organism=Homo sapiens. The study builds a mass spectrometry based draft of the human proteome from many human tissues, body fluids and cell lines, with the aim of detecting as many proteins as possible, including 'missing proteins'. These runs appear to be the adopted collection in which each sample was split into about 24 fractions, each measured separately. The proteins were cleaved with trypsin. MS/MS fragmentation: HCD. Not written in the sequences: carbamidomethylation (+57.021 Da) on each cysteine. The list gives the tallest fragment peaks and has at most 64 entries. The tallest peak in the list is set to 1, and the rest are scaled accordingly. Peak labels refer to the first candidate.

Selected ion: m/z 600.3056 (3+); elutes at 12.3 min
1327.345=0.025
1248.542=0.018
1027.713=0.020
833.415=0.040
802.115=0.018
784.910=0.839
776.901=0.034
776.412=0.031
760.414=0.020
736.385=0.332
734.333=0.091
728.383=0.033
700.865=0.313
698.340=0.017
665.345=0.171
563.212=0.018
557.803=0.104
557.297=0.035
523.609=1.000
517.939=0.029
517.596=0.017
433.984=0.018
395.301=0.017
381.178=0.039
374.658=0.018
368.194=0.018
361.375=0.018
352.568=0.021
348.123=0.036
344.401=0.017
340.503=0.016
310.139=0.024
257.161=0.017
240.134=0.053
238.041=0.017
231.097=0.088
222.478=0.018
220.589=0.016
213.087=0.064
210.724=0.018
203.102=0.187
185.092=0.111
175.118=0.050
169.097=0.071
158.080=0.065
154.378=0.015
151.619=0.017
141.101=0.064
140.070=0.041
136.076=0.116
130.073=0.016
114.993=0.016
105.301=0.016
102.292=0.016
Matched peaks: 141.101 is int(PA-CO); 169.097 is int(PA); 175.118 is y1; 185.092 is int(SP); 203.102 is a2; 213.087 is b2-H2O; 231.097 is b2; 240.134 is int(PAA); 310.139 is b3-H2O; 368.194 is int(PAAQ); 381.178 is b4-H2O; 523.609 is y15+++; 557.803 is y10++; 665.345 is y12++; 700.865 is y13++; 736.385 is y14++; 784.910 is y15++
Best candidate: ETPAAQSPTRGPSDTKR
Assignment confidence: 90%
Could also be: nothing close
Formula: C73H123N25O28
Protein match: Smoothelin (SMTN, P53814)
Location: 271-287
Organism: Homo sapiens
Precursor neutral mass: 1797.895 Da